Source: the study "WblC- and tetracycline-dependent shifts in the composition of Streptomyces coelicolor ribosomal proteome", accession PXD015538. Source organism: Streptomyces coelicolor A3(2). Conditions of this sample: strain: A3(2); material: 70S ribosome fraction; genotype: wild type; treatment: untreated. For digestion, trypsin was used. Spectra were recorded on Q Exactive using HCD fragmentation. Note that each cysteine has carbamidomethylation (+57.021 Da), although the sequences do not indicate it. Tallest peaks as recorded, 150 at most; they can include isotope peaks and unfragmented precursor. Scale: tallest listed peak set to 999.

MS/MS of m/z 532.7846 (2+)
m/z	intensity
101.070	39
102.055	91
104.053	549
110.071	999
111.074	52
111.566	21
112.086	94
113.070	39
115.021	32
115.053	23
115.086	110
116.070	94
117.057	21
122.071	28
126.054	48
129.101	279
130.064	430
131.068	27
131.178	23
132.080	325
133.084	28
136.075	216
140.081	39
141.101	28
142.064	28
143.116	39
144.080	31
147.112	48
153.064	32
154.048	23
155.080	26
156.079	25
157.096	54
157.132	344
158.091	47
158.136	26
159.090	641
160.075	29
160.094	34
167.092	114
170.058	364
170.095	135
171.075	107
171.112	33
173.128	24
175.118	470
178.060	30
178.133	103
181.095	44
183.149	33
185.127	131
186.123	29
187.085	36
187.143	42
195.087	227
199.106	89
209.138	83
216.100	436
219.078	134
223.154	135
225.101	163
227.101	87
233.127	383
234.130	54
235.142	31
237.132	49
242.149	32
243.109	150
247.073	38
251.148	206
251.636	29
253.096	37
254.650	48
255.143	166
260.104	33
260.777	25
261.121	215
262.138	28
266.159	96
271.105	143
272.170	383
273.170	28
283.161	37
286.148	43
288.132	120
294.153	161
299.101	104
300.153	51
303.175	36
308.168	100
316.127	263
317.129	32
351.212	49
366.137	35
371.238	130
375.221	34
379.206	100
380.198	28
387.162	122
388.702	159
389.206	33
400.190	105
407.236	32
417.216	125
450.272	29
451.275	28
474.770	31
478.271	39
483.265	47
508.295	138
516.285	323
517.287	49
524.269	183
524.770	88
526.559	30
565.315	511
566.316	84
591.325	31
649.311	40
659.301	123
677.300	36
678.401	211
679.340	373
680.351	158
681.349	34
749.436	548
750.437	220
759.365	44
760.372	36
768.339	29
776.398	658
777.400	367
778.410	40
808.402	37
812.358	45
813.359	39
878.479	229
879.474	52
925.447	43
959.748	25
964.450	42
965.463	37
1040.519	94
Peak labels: {"175.118": "y1", "272.170": "y2", "371.238": "y3", "508.295": "y4", "254.650": "y4++", "565.315": "y5", "283.161": "y5++", "678.401": "y6", "749.436": "y7", "375.221": "y7++", "878.479": "y8", "316.127": "b2", "387.162": "b3", "158.091": "y1-NH3", "255.143": "y2-NH3", "288.132": "a2", "524.269": "parent-NH3++", "242.149": "int(AIG)", "294.153": "int(GHV)", "308.168": "int(IGH)", "379.206": "int(AIGH)", "407.236": "int(IGHV)", "102.055": "immonium E", "110.071": "immonium H", "112.086": "immonium R-NH3", "159.090": "immonium W", "111.074": "immonium H M+1", "160.094": "immonium W M+1", "273.170": "y2 M+1", "317.129": "b2 M+1", "524.770": "parent-NH3++ M+1", "566.316": "y5 M+1", "750.437": "y7 M+1"}
Candidate peptides:
  WEAIGHVPR - secure
Modifications: none
Elemental formula: C49H73N15O12
Error: -1.6 ppm
Intensity explained: 37%
Protein: DUF349 domain-containing protein (SCO1511, Q8CK26)
Order not shown by the fragments: none